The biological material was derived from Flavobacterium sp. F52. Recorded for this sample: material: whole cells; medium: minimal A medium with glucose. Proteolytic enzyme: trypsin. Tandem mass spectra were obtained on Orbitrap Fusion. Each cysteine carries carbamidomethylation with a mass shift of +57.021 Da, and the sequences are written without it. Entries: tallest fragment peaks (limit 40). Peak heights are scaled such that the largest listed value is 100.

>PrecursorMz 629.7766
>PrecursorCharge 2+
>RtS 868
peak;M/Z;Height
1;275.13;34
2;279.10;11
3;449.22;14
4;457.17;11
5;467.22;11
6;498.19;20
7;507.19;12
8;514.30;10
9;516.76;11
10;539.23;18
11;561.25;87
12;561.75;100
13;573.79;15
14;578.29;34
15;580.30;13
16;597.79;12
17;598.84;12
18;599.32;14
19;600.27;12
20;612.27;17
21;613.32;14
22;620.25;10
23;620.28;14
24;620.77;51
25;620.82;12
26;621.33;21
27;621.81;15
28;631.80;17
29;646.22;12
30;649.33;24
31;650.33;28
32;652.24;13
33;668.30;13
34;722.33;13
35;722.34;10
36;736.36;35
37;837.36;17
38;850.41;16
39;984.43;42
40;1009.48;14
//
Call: HHFDDMETVK
Confidence: near certain, 99%
Modifications: none
Molecular formula: C54H79N15O18S
Calculated monoisotopic mass: 1257.5448 Da
Mass error: -4.9 ppm
Intensity explained: 45%
Bonds covered: 6 of 9
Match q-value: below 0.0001
Protein: UDP-N-acetylmuramoyl-L-alanyl-D-glutamate--2,6-diaminopimelate ligase (murE, A0ABY0M3T4)
Measured neutral mass: 1257.539 Da
Ion assignments:
275.13	b2
498.19	b8-H2O++
507.19	b8++
561.25	y9++
561.75	y9++ isotope
620.77	precursor-H2O++
652.24	b5
722.34	y6
837.36	y7
984.43	y8